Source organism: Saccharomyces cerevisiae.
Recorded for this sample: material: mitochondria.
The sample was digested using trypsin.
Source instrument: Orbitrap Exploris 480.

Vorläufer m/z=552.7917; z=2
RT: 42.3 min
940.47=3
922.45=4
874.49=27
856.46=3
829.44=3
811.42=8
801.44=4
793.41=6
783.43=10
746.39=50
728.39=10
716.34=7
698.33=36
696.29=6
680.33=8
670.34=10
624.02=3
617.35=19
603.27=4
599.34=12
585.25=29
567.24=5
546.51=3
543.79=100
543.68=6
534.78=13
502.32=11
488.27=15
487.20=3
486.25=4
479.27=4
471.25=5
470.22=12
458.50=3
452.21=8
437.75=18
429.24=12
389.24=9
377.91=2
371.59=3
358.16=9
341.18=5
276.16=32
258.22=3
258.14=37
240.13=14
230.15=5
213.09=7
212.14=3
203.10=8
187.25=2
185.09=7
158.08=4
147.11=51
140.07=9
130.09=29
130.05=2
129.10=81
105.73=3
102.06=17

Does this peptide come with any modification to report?
No, nothing to report.

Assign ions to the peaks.
y1 = 147.11, y2 = 276.16, y3 = 389.24, y4 = 502.32, y5 = 617.35, y6 = 746.39, y7 = 874.49, y7²⁺ = 437.75, y8²⁺ = 488.27, b5 = 603.27, b6 = 716.34, b7 = 829.44, y1-H2O = 129.10, y1-NH3 = 130.09, y2-H2O = 258.14, y5-H2O = 599.34, y6-H2O = 728.39, y7-NH3²⁺ = 429.24, y8-H2O²⁺ = 479.27, b2-H2O = 213.09, b3-H2O = 341.18, b4-H2O = 470.22, b5-H2O = 585.25, b6-H2O = 698.33, b7-H2O = 811.42, b8-H2O = 940.47, a1 = 102.06, a2 = 203.10, a7 = 801.44, precursor-H2O²⁺ = 543.79, internal-TK-H2O = 212.14, internal-TK = 230.15, internal-EDL = 358.16, internal-EDLI = 471.25

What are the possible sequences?
ETKEDLIEK, probability 0.99

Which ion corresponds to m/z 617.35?
Ion y5 is the peak at m/z 617.35: the last 5 residues (DLIEK), charge 1+.

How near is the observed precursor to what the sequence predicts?
From the calculated m/z, 552.7928, an error of -2.0 ppm follows.

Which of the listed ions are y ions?
y1, y2, y3, y4, y5, y6, y7 and y8.

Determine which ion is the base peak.
Assignment for m/z 543.79: precursor-H2O²⁺, i.e. the whole peptide after loss of water.